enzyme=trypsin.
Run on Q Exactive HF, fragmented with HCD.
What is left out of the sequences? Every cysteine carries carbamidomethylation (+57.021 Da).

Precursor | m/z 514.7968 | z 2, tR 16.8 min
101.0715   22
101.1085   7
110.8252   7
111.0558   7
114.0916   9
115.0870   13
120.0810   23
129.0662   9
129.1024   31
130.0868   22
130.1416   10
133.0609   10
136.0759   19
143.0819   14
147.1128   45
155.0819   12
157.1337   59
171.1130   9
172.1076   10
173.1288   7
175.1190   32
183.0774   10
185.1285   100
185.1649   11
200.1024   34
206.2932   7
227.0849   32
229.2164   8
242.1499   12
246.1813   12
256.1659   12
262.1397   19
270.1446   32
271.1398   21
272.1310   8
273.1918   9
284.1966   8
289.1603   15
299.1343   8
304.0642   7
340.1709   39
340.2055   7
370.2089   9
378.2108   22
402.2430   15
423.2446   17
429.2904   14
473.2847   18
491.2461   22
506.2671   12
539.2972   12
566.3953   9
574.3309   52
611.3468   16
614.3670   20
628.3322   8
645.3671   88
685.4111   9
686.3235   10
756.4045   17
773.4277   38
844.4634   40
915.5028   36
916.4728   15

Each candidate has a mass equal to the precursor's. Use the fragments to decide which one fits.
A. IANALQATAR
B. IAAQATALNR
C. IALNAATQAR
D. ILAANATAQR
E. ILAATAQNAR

The peptide is IAAQATALNR (B). Tally of matched b and y ions: 6 for A, 11 for B, 4 for C, 2 for D and 2 for E.

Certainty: confident, 99%
Peak identities: y1+ at 175.1190; y2+ at 289.1603; y3+ at 402.2430; y4+ at 473.2847; y5+ at 574.3309; y6+ at 645.3671; y7+ at 773.4277; y8+ at 844.4634; y9+ at 915.5028; b2+ at 185.1285; b3+ at 256.1659; y7-NH3+ at 756.4045; y7-H2O++ at 378.2108; a2+ at 157.1337; int(AA-CO) at 115.0870; int(AA) at 143.0819; int(AQ-CO) at 172.1076; int(AQ) at 200.1024; int(AAQ) at 271.1398; immonium Q at 101.0715